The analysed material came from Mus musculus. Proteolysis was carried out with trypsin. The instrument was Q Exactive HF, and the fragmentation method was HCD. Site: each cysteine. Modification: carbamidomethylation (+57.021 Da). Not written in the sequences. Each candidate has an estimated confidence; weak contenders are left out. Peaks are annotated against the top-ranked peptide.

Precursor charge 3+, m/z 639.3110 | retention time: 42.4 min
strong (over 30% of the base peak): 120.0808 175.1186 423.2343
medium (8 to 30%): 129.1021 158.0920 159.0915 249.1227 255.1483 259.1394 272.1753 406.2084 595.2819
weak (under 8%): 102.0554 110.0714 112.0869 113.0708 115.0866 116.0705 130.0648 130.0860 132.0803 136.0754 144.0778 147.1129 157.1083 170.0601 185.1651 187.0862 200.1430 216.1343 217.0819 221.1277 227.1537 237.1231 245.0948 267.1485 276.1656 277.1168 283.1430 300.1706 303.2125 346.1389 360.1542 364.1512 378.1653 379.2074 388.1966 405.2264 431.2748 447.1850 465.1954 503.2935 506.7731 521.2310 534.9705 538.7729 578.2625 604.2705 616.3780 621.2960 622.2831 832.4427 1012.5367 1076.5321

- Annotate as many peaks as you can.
  175.1186 y1 | 120.0808 Imm-F | 159.0915 Imm-W | 272.1753 a2 | 158.0920 y1-NH3 | 1012.5367 y9-CH4SO | 136.0754 Imm-Y | 303.2125 y2 | 360.1542 internal FET-H2O | 506.7731 y9-CH4SO^2 | 538.7729 y9^2 | 832.4427 y7 | 1076.5321 y9 | 112.0869 Imm-R-NH3 | 378.1653 internal FET | 102.0554 Imm-E | 503.2935 y4 | 157.1083 y1-H2O | 616.3780 y5 | 300.1706 b2

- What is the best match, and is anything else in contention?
  1. WLFETYPM(ox)SELAEKR, 0.99

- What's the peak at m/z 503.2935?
  At m/z 503.2935 the ion is y4, which denotes the last 4 residues (AEKR), charge 1+.